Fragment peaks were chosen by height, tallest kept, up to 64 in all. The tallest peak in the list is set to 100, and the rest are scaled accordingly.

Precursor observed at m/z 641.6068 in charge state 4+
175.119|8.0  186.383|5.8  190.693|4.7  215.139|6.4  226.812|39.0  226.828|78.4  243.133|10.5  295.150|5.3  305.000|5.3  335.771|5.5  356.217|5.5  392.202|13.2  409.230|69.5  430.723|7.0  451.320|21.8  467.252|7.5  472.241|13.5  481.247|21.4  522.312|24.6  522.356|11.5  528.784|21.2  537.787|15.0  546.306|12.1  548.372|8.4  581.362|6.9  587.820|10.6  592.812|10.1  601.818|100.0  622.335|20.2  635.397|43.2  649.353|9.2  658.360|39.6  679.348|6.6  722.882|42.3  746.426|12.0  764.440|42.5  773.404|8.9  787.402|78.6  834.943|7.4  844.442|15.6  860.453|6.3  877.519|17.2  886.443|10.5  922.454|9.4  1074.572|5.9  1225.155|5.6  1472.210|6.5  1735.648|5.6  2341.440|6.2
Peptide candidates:
- (tmtpro)-TTN(deam)THTLQIEEILELLPHR - highly likely
Elemental formula: C107[13C]7H188N28[15N]2O36
Precursor error: +0.1 ppm
Bonds covered: 14 of 18
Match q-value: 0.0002
Precursor neutral mass: 2562.398 Da
Residues whose order the peaks leave open: T1-N3, T4-H5, P17-H18
Fragment annotation: 175.119 [y1], 409.230 [y3], 522.312 [y4], 635.397 [y5], 764.440 [y6], 877.519 [y7], 622.335 [b3], 430.723 [b5^2], 481.247 [b6^2], 1074.572 [b7], 537.787 [b7^2], 601.818 [b8^2], 658.360 [b9^2], 722.882 [b10^2], 787.402 [b11^2], 295.150 [y2-17], 392.202 [y3-17], 746.426 [y6-18], 472.241 [b6-18^2], 528.784 [b7-18^2], 592.812 [b8-18^2], 649.353 [b9-18^2], 834.943 [b12-18^2], 215.139 [internal TL], 243.133 [internal IE], 356.217 [internal EIL]

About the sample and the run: Cleavage enzyme: trypsin. These spectra were measured on Orbitrap Fusion Lumos.